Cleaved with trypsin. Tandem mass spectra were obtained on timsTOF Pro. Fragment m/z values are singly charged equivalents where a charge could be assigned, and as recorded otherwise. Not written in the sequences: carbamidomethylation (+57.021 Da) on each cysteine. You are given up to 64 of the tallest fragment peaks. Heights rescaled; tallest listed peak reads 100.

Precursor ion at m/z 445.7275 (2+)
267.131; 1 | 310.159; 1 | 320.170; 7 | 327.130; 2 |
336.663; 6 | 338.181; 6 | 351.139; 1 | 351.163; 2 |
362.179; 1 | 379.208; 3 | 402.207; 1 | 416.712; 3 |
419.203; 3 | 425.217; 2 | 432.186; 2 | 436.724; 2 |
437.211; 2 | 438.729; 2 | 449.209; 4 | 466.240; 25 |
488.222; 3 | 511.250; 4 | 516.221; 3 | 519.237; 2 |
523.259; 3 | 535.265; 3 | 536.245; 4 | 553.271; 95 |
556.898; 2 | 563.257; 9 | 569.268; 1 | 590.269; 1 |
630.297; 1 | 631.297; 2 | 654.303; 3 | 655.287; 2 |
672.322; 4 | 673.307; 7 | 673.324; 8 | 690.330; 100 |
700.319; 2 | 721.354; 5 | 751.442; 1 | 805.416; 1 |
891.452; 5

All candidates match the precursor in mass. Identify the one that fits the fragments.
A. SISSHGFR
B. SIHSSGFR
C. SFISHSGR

Choice B (SIHSSGFR).

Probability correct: 99%
Identified fragments:
y3: 379.21
y4: 466.24
y5: 553.27
y6: 690.33
y7(2+): 402.21
b3: 338.18
b4: 425.22
b6: 569.27
y3-17: 362.18
y4-17: 449.21
y5-18: 535.27
y5-17: 536.25
y6-18: 672.32
y6-17: 673.31
y6-18(2+): 336.66
b3-18: 320.17
p-18(2+): 436.72
p-17(2+): 437.21